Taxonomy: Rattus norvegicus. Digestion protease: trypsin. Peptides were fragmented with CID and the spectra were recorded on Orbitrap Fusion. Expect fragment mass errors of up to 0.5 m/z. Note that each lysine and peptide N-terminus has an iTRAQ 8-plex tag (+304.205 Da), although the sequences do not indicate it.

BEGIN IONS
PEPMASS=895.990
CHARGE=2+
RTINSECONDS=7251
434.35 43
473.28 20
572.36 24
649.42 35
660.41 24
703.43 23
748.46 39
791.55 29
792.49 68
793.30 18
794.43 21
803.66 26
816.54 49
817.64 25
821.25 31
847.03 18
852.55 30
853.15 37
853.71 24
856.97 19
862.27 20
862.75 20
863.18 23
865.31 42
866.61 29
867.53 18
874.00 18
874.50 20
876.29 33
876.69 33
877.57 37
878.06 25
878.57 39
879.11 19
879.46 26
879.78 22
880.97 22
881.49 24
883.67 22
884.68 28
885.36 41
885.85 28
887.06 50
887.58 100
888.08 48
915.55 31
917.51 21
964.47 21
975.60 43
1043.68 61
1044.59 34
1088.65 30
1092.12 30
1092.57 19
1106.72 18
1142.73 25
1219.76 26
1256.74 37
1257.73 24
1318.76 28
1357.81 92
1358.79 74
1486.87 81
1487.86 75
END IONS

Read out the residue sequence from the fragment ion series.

The precursor at m/z 895.990 with charge 2+ has a neutral mass of 1789.965 Da.

y ions read from the C-terminal end; the starting point is water plus a proton (19.018):
y 473.28: +454.26 = an open gap
y 572.36: +99.08 = V
y 703.43: +131.07 = M
y 816.54: +113.11 = L/I
y 915.55: +99.01 = V
y 1043.68: +128.13 = Q
y 1142.73: +99.05 = V
y 1256.74: +114.01 = N
y 1357.81: +101.07 = T
Gap from the last y ion to MH+: 433.16 = E with the terminal +304.21

b fragments, read from the N-terminus, starting with one proton (1.007):
b1 434.35: +433.34 = E with the terminal +304.21
b3 649.42: +215.07 = a gap that fits N + T, or Q + S (order open)
b4 748.46: +99.04 = V
b6 975.60: +227.14 = a gap that fits A + R, or L/I + N, or Q + V (order open)
b7 1088.65: +113.05 = L/I
b8 1219.76: +131.11 = M
b9 1318.76: +99.00 = V
Spacing between the final b ion and MH+ minus water: 454.20 = an open gap

These singly charged ions give only part of the sequence: ETNVQVLMV[454.26 Da]. Any L could be I.

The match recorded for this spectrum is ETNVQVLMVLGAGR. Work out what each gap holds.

454.26 Da is LGAGR, whose residues add up to 454.265.
Peptide mass: 1790.003 Da (calculated).

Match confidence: near certain
Annotation:
473.28 y5
572.36 y6
703.43 y7
816.54 y8
915.55 y9
1043.68 y10
1142.73 y11
1256.74 y12
1357.81 y13
434.35 b1
649.42 b3
748.46 b4
975.60 b6
1088.65 b7
1219.76 b8
1318.76 b9
887.06 precursor-H2O²⁺
817.64 y8 13C
1044.59 y10 13C
1257.73 y12 13C
1358.79 y13 13C